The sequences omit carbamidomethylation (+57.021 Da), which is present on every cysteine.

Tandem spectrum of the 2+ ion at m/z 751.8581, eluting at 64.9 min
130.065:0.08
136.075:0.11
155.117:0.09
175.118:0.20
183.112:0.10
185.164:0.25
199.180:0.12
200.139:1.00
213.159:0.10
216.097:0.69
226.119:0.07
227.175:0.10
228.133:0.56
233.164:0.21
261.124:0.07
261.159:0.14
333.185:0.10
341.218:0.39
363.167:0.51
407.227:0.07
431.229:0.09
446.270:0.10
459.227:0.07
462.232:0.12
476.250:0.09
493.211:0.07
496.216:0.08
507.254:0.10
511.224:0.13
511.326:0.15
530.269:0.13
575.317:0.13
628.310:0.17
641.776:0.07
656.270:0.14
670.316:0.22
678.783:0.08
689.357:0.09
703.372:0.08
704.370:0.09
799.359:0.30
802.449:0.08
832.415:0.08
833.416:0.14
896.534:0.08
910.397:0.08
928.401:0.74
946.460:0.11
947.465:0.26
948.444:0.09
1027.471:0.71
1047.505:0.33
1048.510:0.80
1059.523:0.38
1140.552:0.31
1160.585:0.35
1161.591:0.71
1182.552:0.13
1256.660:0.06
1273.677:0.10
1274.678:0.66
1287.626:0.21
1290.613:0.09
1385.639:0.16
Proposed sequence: TNFLVEEYSTSGR - 99%
Modified residues: none | Precursor mass error: -2.2 ppm | Bonds covered: 8 of 12 | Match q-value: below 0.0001 | Source protein: Sestrin-3 (SESN3, P58005) | Position in protein: 59-71 | Organism: Homo sapiens | Measured neutral mass: 1501.702 Da | Stretches of unproven order: T1-N2, S9-G12
Interpreted peaks: 175.118 [y(1)] | 507.254 [y(5)] | 670.316 [y(6)] | 799.359 [y(7)] | 928.401 [y(8)] | 1027.471 [y(9)] | 1140.552 [y(10)] | 1287.626 [y(11)] | 216.097 [b(2)] | 363.167 [b(3)] | 476.250 [b(4)] | 575.317 [b(5)] | 704.370 [b(6)] | 833.416 [b(7)] | 910.397 [y(8)-H2O] | 459.227 [b(4)-NH3] | 136.075 [imm Y]
Looks chimeric with: NILLTNEQLESAR/2 at m/z 750.90, with 228.133 [b(2)] | 341.218 [b(3)] | 462.232 [y(4)] | 703.372 [y(6)] | 832.415 [y(7)] | 946.460 [y(8)] | 1047.505 [y(9)] | 1160.585 [y(10)] | 1273.677 [y(11)]

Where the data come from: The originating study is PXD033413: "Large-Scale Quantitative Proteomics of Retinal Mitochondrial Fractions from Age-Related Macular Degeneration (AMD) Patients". The sample analysed here came from Homo sapiens. The sample: material: retinal pigment epithelium, organelle-enriched fraction; clinical group: early AMD (Minnesota Grading System stage 2). Proteolytic enzyme: trypsin. Acquired on Orbitrap Fusion Lumos.